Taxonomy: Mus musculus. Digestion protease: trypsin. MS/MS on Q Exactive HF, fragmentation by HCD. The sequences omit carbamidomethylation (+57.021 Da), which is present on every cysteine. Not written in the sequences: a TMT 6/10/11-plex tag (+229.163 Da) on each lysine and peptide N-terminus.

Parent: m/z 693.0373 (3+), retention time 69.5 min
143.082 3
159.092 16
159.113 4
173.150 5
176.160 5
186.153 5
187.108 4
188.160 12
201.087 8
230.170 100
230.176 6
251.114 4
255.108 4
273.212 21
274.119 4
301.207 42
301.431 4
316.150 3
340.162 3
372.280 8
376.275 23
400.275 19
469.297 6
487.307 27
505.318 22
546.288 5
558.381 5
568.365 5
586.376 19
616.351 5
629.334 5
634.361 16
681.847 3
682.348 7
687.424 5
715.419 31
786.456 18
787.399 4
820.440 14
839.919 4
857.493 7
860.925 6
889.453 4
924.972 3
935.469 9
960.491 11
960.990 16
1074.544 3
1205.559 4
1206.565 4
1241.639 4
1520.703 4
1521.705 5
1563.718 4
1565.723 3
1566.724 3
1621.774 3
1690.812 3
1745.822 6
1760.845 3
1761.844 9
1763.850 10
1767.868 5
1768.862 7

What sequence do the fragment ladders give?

Neutral precursor mass: 2076.090 Da, from m/z 693.0373 at charge 3+.

y series | from C-terminus | start H2O + H+ (19.018):
y1 376.275: +357.257 = K(+229.16)
y2 505.318: +129.043 = E
y3 634.361: +129.043 = E
y4 820.440: +186.079 = W
y5 935.469: +115.029 = D
Last y ion to whole peptide (MH+): 1141.63 = residues not identified by this step

b fragments, read from the N-terminus, starting with one proton (1.007):
b1 301.207: +300.200 = A with the terminal +229.16
b2 400.275: +99.068 = V
b3 487.307: +87.032 = S
b4 586.376: +99.069 = V
b5 715.419: +129.043 = E
b6 786.456: +71.037 = A
b7 857.493: +71.037 = A

Between the cleavages of b 857.493 and y 935.469, by the precursor mass: 285.14 = a gap that fits E + R, or V + W (order open)

So far the sequence reads AVSVEAA[285.14]DWEEK, with masses in place of the unread parts.

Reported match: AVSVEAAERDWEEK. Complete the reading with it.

ER weighs 285.144, for the gap of 285.14.
Total: 2076.089 Da calculated, 2076.090 Da from the precursor.

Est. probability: 0.99
Marked peaks: internal AA at 143.082 | imm W at 159.092 | internal VS-CO at 159.113 | internal VS at 187.108 | internal EA at 201.087 | cleaved tag at 230.170 | a1 at 273.212 | b1 at 301.207 | internal SVE at 316.150 | a2 at 372.280 | y1 at 376.275 | b2 at 400.275 | b3-H2O at 469.297 | b3 at 487.307 | y2 at 505.318 | y6(2+) at 546.288 | a4 at 558.381 | b4-H2O at 568.365 | b4 at 586.376 | y3-H2O at 616.351 | b10(2+) at 629.334 | y3 at 634.361 | y9(2+) at 681.847 | a5 at 687.424 | b5 at 715.419 | b6 at 786.456 | y4 at 820.440 | b7 at 857.493 | y5 at 935.469 | y6-NH3 at 1074.544